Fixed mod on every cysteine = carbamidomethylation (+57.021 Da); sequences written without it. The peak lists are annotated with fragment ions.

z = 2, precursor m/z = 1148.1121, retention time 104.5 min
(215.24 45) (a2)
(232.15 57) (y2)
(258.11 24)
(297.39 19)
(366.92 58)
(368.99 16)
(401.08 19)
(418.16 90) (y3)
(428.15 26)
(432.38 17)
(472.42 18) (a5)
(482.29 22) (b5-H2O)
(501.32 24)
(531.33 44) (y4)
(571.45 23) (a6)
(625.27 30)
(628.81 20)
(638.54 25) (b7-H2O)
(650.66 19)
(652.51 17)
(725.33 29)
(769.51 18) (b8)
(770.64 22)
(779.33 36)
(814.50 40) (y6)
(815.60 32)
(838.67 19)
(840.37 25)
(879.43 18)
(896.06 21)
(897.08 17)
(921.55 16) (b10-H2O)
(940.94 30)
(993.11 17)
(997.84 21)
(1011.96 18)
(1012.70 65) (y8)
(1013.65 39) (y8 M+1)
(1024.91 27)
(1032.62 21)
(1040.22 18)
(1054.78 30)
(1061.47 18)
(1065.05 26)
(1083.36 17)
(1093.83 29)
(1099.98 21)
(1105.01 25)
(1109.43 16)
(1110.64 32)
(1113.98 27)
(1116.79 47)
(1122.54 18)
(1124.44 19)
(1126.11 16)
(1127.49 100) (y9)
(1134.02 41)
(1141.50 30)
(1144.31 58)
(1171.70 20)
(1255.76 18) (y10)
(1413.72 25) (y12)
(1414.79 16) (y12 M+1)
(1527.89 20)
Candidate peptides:
- EIVTGVGILGTQDPTPWIWGR | very high
PTMs: none
Elemental formula: C106H163N27O30
Calculated monoisotopic mass: 2294.2059 Da
Error: +1.6 ppm
Share of listed intensity explained: 36%
Bonds covered: 9 of 20
Residues the ladder does not order: E1-I8, G10-T11, P14-T15, P16-W17, G20-R21

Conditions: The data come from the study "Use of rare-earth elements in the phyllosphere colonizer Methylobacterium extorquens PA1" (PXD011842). The sample derives from Methylorubrum extorquens PA1. Protease for the digest: trypsin. Run on Orbitrap Fusion, fragmented with HCD. Low-resolution MS/MS; allow 0.5 m/z on fragment masses.